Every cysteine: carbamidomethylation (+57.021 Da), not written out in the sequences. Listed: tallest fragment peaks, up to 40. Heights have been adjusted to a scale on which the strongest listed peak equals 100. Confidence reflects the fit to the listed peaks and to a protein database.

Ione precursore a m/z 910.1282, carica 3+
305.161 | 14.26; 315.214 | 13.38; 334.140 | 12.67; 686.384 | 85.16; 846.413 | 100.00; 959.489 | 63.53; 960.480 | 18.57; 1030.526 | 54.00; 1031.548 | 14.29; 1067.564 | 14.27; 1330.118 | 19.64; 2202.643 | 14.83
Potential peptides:
1. TAVYLASAAAGEFFADIALCPLEATR	0.60
Explained peaks: 334.140 int(GEF); 686.384 y6; 846.413 y7; 959.489 y8; 1030.526 y9

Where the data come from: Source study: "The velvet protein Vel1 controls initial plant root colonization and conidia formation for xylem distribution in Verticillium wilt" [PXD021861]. Species of origin: Verticillium dahliae JR2. Experimental condition: strain: JR2; material: mycelium; medium: potato dextrose medium; time: 72 h growth; extract: GFP-Trap affinity pull-down. The protease here was trypsin. The experiment used Q Exactive HF as its mass spectrometer. Fragment peaks have been charge-reduced to 1+ wherever their charge could be determined.